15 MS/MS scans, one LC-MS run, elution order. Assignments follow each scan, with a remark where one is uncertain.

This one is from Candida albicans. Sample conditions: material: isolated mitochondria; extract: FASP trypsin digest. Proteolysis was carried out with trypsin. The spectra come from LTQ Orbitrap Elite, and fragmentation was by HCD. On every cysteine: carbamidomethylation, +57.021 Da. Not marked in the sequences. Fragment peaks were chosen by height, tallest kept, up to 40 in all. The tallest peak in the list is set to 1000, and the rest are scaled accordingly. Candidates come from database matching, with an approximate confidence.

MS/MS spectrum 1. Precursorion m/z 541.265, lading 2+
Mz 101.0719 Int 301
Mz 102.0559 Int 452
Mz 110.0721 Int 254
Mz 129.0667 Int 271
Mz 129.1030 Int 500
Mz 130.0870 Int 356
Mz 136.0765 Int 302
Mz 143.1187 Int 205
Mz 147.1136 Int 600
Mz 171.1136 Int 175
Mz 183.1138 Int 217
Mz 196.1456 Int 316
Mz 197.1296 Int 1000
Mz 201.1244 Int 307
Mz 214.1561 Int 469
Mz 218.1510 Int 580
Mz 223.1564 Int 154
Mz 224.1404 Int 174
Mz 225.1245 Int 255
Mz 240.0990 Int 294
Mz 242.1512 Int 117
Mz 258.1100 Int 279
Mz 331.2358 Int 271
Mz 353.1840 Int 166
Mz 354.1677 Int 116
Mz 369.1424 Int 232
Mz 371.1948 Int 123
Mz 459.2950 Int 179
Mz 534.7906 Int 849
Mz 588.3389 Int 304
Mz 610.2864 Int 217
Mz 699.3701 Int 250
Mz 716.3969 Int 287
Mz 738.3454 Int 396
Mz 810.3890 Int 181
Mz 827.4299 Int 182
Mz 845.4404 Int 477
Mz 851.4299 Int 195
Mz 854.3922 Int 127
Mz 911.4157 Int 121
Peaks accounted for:
y1 +K: 147.1136
y8: 911.4157
b2 +VA: 171.1136
y1-H2O: 129.1030
y1-NH3: 130.0870
a2: 143.1187
Q immonium: 101.0719
E immonium: 102.0559
Sequences that fit: {"VATDEFGQSK": 0.60}

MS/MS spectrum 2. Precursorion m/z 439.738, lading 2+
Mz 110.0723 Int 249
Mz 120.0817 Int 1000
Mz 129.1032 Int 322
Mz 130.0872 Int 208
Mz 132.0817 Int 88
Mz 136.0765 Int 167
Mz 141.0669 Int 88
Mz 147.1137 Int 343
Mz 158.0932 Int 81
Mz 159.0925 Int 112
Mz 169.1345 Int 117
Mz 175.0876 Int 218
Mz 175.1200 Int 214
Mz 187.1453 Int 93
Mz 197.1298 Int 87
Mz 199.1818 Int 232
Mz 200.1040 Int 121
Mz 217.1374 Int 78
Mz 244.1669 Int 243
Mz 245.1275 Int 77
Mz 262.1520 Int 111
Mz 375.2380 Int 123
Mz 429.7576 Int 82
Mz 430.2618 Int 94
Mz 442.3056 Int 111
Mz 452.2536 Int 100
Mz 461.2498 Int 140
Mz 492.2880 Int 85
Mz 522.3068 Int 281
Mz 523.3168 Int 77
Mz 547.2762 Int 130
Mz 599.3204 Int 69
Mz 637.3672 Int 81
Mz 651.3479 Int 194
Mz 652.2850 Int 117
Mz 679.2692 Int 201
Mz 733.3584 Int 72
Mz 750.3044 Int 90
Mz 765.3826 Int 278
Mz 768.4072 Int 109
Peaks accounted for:
y1 +K: 147.1137
y4 +PFT: 492.2880
y7 +GDT: 765.3826
y1-H2O: 129.1032
y1-NH3: 130.0872
F immonium: 120.0817
Sequences that fit: {"LGDTPFTK": 0.90}
Molecular formula: C40H63N9O13; Calculated monoisotopic mass: 877.4545 Da; Protein's organism: Candida albicans

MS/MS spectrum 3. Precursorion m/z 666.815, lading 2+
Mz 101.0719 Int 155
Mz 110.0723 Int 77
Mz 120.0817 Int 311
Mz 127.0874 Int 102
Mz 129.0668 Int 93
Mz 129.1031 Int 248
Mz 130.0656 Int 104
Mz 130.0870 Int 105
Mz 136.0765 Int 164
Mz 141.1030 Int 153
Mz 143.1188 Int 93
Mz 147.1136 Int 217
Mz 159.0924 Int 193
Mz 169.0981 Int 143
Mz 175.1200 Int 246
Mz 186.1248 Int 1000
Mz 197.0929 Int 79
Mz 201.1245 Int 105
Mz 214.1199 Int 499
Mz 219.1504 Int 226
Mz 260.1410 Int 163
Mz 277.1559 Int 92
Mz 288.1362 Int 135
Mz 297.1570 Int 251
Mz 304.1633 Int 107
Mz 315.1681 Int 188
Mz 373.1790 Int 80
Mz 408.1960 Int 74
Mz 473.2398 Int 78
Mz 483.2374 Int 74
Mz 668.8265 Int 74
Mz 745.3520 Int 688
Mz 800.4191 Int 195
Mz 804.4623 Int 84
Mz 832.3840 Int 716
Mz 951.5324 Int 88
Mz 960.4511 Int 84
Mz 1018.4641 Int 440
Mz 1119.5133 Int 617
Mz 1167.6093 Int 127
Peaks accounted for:
y1 +R: 175.1200
y2 +E: 304.1633
y6: 745.3520
y6++: 373.1790
y7 +S: 832.3840
y8 +W: 1018.4641
y9 +T: 1119.5133
b2 +NV: 214.1199
b3 +T: 315.1681
b2-NH3: 197.0929
b3-H2O: 297.1570
b4-H2O: 483.2374
a2: 186.1248
VT internal: 201.1245
TW-CO internal: 260.1410
TW internal: 288.1362
Q immonium: 101.0719
W immonium: 159.0924
Sequences that fit: {"NVTWSPSQEER": 0.99}
Molecular formula: C56H85N17O21; Calculated monoisotopic mass: 1331.6106 Da; Protein's organism: Candida albicans

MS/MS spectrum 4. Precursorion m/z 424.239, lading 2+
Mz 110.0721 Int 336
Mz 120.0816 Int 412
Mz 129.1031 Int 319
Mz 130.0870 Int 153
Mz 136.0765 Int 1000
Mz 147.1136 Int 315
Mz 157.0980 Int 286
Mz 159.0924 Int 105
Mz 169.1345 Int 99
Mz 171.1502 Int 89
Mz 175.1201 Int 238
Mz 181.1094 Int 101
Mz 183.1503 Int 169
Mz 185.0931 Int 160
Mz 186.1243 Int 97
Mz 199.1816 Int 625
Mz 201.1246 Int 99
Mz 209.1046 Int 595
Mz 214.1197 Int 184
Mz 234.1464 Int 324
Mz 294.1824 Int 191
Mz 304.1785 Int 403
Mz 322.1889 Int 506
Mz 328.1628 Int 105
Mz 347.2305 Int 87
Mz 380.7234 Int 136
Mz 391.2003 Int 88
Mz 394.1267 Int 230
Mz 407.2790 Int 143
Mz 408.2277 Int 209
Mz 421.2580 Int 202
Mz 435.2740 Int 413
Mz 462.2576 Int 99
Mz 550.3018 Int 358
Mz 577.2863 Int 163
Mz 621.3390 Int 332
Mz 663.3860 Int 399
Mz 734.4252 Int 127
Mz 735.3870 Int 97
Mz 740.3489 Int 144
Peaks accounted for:
y1 +R: 175.1201
y3 +FV: 421.2580
y4 +E: 550.3018
y5 +L: 663.3860
y6++ +P: 380.7234
b2 +SP: 185.0931
a2: 157.0980
F immonium: 120.0816
Sequences that fit: {"SPLEFVR": 0.98}
Molecular formula: C39H62N10O11; Calculated monoisotopic mass: 846.4600 Da; Protein's organism: Candida albicans
Apparently also in the isolation window: HALIVYDDLSK, charge 3, m/z 425.23; its peaks: y1 147.1136, b2 209.1046, y2 234.1464, b3 322.1889, y3 347.2305, b4 435.2740, y4 462.2576, y5 577.2863, y6 740.3489

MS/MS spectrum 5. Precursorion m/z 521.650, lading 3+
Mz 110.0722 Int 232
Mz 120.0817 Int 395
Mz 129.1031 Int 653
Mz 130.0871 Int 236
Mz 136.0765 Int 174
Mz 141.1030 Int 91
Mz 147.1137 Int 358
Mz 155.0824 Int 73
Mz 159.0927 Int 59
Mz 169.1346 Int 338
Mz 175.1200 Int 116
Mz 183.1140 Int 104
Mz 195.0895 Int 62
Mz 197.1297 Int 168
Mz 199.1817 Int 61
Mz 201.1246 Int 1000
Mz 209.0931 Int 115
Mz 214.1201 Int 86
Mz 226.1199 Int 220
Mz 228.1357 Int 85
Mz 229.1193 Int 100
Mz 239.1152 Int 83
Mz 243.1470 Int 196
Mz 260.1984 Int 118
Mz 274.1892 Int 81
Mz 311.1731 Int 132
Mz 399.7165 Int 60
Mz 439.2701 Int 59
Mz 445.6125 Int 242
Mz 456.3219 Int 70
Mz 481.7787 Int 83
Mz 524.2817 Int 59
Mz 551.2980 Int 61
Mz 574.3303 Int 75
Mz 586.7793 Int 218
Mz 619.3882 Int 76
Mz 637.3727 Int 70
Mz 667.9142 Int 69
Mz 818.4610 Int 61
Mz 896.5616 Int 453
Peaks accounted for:
y1 +K: 147.1137
y2 +L: 260.1984
y9: 896.5616
y12++ +VNK: 619.3882
y13++ +P: 667.9142
y13+++: 445.6125
b2 +DL: 229.1193
y1-H2O: 129.1031
y1-NH3: 130.0871
a2: 201.1246
PGA internal: 226.1199
PVN internal: 311.1731
PVNK internal: 439.2701
PGAGQL internal: 524.2817
Sequences that fit: {"DLPVNKPGAGQLLLK": 0.90}
Molecular formula: C71H123N19O20; Calculated monoisotopic mass: 1561.9192 Da; Protein's organism: Candida albicans

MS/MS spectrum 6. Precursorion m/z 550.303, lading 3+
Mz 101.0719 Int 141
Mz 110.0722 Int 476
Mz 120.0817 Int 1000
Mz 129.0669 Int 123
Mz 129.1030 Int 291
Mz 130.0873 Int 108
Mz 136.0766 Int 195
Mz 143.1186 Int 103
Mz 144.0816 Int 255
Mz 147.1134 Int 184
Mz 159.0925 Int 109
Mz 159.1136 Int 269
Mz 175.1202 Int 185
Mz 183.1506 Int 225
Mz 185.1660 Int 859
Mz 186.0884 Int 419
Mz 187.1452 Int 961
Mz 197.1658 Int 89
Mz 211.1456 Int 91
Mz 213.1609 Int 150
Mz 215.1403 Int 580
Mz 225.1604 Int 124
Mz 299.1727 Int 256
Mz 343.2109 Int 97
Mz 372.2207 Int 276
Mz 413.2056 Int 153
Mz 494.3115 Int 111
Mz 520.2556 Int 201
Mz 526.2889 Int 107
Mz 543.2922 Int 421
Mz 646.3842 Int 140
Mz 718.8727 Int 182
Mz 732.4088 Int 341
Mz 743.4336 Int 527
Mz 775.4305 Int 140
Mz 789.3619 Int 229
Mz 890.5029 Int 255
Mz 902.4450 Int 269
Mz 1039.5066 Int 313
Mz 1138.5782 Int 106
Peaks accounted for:
y1 +R: 175.1202
y5: 543.2922
y7 +MD: 789.3619
y8 +L: 902.4450
y9 +H: 1039.5066
y9++: 520.2556
y10 +V: 1138.5782
y13++ +GQL: 718.8727
b2 +LV: 213.1609
a2: 185.1660
GQL internal: 299.1727
Q immonium: 101.0719
H immonium: 110.0722
Sequences that fit: {"LVGQLVHLMDSPSPR": 0.99}
Molecular formula: C72H121N21O21S; Calculated monoisotopic mass: 1647.8767 Da; Protein's organism: Candida albicans

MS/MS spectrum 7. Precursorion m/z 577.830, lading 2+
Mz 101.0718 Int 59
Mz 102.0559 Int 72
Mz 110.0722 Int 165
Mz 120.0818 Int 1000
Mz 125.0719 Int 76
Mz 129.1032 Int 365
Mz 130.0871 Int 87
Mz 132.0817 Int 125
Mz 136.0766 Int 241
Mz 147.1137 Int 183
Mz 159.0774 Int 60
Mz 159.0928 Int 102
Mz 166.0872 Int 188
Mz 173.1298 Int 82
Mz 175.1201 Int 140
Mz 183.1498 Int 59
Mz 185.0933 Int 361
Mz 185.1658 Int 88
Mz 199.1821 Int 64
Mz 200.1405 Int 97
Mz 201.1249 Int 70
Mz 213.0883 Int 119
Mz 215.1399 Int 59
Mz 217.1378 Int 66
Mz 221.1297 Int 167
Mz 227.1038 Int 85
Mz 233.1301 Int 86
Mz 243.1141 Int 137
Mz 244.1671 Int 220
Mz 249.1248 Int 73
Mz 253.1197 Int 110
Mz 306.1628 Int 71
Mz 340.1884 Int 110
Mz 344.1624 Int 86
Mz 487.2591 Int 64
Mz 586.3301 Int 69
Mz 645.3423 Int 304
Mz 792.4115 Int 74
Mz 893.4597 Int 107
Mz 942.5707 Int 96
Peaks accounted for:
y1 +K: 147.1137
y2 +P: 244.1671
y8: 942.5707
b2 +DP: 213.0883
y1-H2O: 129.1032
y1-NH3: 130.0871
b8-H2O: 893.4597
a2: 185.0933
PEL internal: 340.1884
E immonium: 102.0559
F immonium: 120.0818
Sequences that fit: {"DPPELFVLPK": 0.90}
Molecular formula: C56H87N11O15; Calculated monoisotopic mass: 1153.6383 Da; Protein's organism: Candida albicans

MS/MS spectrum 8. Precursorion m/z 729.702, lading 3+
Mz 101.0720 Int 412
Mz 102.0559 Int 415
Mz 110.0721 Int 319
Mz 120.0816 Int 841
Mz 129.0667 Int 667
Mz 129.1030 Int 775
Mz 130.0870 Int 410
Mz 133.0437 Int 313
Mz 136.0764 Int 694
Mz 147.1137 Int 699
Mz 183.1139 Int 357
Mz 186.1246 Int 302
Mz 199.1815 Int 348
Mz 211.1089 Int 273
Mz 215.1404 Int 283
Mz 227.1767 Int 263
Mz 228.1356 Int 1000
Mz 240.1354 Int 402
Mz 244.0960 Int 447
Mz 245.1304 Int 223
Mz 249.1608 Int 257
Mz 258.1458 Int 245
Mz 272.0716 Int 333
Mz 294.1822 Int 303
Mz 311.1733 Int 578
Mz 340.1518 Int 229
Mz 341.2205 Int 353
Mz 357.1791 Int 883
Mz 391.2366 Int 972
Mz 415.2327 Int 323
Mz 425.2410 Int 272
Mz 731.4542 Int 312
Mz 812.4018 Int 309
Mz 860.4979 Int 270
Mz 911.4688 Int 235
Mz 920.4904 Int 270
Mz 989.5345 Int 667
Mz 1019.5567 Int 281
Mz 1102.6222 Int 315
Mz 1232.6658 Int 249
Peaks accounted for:
y1 +K: 147.1137
y1-H2O: 129.1030
y1-NH3: 130.0870
y2-H2O: 258.1458
b2-H2O: 272.0716
a1: 102.0559
Q immonium: 101.0720
H immonium: 110.0721
F immonium: 120.0816
C(cam) immonium: 133.0437
Sequences that fit: {"ECQNVFDHLDKVEAILEK": 0.60}

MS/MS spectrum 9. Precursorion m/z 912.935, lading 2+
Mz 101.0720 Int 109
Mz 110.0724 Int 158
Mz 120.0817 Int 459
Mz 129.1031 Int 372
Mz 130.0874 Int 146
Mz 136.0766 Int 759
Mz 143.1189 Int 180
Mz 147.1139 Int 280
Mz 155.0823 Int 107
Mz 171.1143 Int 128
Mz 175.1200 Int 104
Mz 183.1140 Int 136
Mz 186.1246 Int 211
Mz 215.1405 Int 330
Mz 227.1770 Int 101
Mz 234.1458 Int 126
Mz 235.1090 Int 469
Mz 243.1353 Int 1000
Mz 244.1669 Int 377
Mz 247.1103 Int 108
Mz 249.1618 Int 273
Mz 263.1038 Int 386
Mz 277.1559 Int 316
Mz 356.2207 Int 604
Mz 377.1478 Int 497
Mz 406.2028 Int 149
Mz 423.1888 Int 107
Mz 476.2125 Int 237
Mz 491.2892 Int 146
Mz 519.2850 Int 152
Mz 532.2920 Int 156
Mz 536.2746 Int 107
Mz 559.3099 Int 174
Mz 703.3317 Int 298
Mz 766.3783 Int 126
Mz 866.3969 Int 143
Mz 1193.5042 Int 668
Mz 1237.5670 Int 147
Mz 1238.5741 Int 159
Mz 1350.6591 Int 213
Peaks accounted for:
y1 +K: 147.1139
y2 +P: 244.1669
y6: 703.3317
y7 +Y: 866.3969
y10 +PDD: 1193.5042
b2 +LE: 243.1353
b3 +L: 356.2207
b4 +Y: 519.2850
y1-H2O: 129.1031
y1-NH3: 130.0874
a2: 215.1405
a4: 491.2892
LY-CO internal: 249.1618
LY internal: 277.1559
ELY internal: 406.2028
Y immonium: 136.0766
Sequences that fit: {"LELYLPDDYPMCAPK": 0.99}
Molecular formula: C83H125N17O25S2; Calculated monoisotopic mass: 1823.8474 Da; Protein's organism: Candida albicans

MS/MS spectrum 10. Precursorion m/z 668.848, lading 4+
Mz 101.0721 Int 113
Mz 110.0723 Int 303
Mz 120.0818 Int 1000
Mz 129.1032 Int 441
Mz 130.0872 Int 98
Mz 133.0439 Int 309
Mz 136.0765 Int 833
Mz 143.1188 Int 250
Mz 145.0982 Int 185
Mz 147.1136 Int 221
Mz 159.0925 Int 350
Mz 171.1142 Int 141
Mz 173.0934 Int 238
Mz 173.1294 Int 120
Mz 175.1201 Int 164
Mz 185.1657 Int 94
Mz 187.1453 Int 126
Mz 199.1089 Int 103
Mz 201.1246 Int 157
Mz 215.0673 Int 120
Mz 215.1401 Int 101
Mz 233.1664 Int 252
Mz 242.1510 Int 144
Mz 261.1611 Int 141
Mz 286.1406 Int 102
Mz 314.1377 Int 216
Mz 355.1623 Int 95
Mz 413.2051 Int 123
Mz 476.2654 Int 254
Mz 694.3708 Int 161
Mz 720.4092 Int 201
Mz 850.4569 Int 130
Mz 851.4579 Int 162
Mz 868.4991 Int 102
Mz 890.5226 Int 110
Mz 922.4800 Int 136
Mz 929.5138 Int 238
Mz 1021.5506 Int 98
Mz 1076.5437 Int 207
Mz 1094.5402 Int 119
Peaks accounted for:
y1 +K: 147.1136
y8: 929.5138
b3 +AGL: 242.1510
y1-H2O: 129.1032
y1-NH3: 130.0872
a2: 101.0721
H immonium: 110.0723
C(cam) immonium: 133.0439
W immonium: 159.0925
Sequences that fit: {"AGLCPEQIGTHTLDHLPSDIAWIK": 0.60}

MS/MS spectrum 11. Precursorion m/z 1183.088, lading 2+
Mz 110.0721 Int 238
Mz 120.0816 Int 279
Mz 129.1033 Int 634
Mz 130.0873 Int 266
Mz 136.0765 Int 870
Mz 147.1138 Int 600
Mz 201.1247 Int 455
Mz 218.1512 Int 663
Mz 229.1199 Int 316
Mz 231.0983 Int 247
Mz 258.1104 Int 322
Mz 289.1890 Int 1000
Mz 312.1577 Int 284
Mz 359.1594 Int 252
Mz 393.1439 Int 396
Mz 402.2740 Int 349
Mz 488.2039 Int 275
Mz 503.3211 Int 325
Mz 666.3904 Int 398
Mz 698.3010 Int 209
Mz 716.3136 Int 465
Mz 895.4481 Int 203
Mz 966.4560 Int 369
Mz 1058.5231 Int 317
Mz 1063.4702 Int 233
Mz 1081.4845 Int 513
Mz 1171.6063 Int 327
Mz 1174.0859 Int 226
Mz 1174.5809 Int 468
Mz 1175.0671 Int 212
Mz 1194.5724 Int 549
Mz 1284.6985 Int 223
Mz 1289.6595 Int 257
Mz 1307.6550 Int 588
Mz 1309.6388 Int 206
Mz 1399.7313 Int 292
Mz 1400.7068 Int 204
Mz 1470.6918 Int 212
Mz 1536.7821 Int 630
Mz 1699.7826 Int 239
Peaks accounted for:
y1 +K: 147.1138
y2 +A: 218.1512
y3 +A: 289.1890
y4 +I: 402.2740
y5 +T: 503.3211
y6 +Y: 666.3904
y9 +YND: 1058.5231
y10 +I: 1171.6063
y11 +I: 1284.6985
y12 +D: 1399.7313
y13 +H: 1536.7821
b2 +EV: 229.1199
b6: 716.3136
b8 +IH: 966.4560
b9 +D: 1081.4845
b10 +I: 1194.5724
b11 +I: 1307.6550
b14 +YND: 1699.7826
y1-H2O: 129.1033
y1-NH3: 130.0873
b3-H2O: 312.1577
b6-H2O: 698.3010
b9-H2O: 1063.4702
a2: 201.1247
parent-H2O++: 1174.0859
parent-NH3++: 1174.5809
TE internal: 231.0983
EQ internal: 258.1104
TEQ internal: 359.1594
YND internal: 393.1439
TEQE internal: 488.2039
H immonium: 110.0721
Y immonium: 136.0765
Sequences that fit: {"EVTEQEIHDIIYNDYTIAAK": 0.99}
Molecular formula: C105H161N25O37; Calculated monoisotopic mass: 2364.1485 Da; Protein's organism: Candida albicans

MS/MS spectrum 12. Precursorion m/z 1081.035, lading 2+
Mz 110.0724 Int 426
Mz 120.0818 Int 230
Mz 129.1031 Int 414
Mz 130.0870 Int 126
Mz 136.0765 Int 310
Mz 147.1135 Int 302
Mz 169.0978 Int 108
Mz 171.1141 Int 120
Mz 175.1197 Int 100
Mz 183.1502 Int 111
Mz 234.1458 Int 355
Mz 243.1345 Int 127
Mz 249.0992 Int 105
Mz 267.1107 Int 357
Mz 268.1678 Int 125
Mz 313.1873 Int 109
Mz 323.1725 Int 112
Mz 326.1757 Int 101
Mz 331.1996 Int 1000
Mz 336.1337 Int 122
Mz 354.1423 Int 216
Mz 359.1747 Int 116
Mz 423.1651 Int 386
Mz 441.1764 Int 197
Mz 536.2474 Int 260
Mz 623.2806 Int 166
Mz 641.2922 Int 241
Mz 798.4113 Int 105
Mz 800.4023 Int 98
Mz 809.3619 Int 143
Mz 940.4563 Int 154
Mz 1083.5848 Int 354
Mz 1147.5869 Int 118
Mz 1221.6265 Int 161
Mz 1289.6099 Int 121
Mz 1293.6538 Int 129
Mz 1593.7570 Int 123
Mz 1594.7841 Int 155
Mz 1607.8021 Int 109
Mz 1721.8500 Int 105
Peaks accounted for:
y1 +K: 147.1135
y2 +S: 234.1458
y3 +P: 331.1996
y11: 1221.6265
y14 +SWL: 1607.8021
b2 +[Acetyl]-SH: 267.1107
b3 +S: 354.1423
b4 +S: 441.1764
b6 +LS: 641.2922
b8 +WL: 940.4563
y1-H2O: 129.1031
y1-NH3: 130.0870
y3-H2O: 313.1873
b2-H2O: 249.0992
b3-H2O: 336.1337
b4-H2O: 423.1651
b5-H2O: 536.2474
b6-H2O: 623.2806
b7-H2O: 809.3619
H immonium: 110.0724
F immonium: 120.0818
Sequences that fit: {"[Acetyl]-SHSSLSWLSNFNVETVPSK": 0.99}
Molecular formula: C96H145N25O32; Calculated monoisotopic mass: 2160.0487 Da; Protein's organism: Candida albicans

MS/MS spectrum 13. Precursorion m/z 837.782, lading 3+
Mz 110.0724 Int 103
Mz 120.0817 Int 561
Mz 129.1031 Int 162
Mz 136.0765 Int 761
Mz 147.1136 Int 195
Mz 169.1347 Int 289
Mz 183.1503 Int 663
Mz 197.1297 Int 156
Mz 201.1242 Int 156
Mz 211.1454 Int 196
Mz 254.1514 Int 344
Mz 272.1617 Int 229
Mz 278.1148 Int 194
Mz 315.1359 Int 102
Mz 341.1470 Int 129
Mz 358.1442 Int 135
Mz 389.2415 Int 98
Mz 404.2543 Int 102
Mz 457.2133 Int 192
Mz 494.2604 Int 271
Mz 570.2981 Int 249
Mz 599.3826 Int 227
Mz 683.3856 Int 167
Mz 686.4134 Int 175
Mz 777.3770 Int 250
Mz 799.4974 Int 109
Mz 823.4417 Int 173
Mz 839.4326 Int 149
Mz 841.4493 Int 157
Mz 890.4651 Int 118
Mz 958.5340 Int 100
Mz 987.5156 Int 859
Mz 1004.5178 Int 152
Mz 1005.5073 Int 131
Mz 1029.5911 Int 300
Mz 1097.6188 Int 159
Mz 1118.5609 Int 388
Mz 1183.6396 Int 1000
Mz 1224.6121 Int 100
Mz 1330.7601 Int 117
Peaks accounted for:
y1 +K: 147.1136
y4 +SGL: 404.2543
y8: 777.3770
y9 +L: 890.4651
y10 +P: 987.5156
y10++: 494.2604
y12 +PV: 1183.6396
b2 +LP: 211.1454
b5 +MEV: 570.2981
b6 +I: 683.3856
b8 +GT: 841.4493
b9 +Y: 1004.5178
b10 +N: 1118.5609
y1-H2O: 129.1031
b8-H2O: 823.4417
a2: 183.1503
PV-CO internal: 169.1347
PV internal: 197.1297
LS internal: 201.1242
YN internal: 278.1148
PME internal: 358.1442
PMEV internal: 457.2133
Y immonium: 136.0765
Sequences that fit: {"LPMEVIGTYNPIPVPLSGNDSGLK": 0.98}
Molecular formula: C113H183N27O35S; Calculated monoisotopic mass: 2510.3091 Da; Protein's organism: Candida albicans
Apparently also in the isolation window: ASLASTITELSPILEK, charge 2, m/z 836.98; its peaks: b3 272.1617, y3 389.2415, y5 599.3826, y6 686.4134, y7 799.4974, y9 1029.5911, y12 1330.7601

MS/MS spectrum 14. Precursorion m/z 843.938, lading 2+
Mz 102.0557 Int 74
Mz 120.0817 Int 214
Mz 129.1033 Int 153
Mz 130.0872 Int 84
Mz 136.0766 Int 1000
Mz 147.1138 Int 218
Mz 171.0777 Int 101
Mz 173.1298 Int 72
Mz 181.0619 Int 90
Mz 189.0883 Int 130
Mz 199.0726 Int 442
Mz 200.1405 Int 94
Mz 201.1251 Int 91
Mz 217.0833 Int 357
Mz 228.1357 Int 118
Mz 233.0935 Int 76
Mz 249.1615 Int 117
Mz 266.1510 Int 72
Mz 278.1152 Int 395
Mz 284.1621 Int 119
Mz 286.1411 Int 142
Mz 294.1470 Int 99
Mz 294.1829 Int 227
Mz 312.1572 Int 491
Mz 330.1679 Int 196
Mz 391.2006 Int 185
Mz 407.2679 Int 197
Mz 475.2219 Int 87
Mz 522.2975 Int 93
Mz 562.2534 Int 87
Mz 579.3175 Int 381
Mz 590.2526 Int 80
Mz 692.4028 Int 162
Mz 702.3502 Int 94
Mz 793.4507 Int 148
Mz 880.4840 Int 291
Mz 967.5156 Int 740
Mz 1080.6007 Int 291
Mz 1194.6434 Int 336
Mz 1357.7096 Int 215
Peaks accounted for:
y1 +K: 147.1138
y2 +F: 294.1829
y3 +L: 407.2679
y4 +D: 522.2975
y5 +G: 579.3175
y6 +I: 692.4028
y7 +T: 793.4507
y8 +S: 880.4840
y9 +S: 967.5156
y10 +L: 1080.6007
y11 +N: 1194.6434
y12 +Y: 1357.7096
b2 +ES: 217.0833
b3 +I: 330.1679
y1-H2O: 129.1033
y1-NH3: 130.0872
b2-H2O: 199.0726
b3-H2O: 312.1572
b4-H2O: 475.2219
b5-NH3: 590.2526
b6-H2O: 702.3502
a1: 102.0557
a2: 189.0883
SI-CO internal: 173.1298
NL-CO internal: 200.1405
SI internal: 201.1251
NL internal: 228.1357
YN internal: 278.1152
IGD internal: 286.1411
IYN internal: 391.2006
F immonium: 120.0817
Y immonium: 136.0766
Sequences that fit: {"ESIYNLSSTIGDLFK": 0.99}
Molecular formula: C76H119N17O26; Calculated monoisotopic mass: 1685.8512 Da; Protein's organism: Candida albicans

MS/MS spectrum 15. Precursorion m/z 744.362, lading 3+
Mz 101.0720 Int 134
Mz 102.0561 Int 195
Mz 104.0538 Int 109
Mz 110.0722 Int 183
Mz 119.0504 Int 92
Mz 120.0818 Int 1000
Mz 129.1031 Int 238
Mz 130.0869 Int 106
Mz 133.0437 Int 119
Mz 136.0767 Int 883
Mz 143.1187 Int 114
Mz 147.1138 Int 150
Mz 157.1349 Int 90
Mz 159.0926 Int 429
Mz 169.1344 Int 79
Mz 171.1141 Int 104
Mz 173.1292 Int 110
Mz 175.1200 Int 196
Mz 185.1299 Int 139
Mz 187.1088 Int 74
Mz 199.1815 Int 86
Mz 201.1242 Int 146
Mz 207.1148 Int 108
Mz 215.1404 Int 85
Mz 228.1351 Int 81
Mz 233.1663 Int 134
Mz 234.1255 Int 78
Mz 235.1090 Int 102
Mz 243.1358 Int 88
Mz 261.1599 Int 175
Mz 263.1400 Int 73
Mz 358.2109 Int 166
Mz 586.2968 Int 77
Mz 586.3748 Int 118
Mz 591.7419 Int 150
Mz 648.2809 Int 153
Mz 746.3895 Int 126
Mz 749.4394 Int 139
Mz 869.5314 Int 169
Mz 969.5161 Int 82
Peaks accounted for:
y1 +R: 175.1200
y5: 586.3748
y6 +Y: 749.4394
y8 +GY: 969.5161
b2 +IS: 201.1242
a2: 173.1292
Q immonium: 101.0720
E immonium: 102.0561
F immonium: 120.0818
Y immonium: 136.0767
Sequences that fit: {"ISENLEFDENAGYYGQLLR": 0.90}
Molecular formula: C99H147N25O34; Calculated monoisotopic mass: 2230.0542 Da; Protein's organism: Candida albicans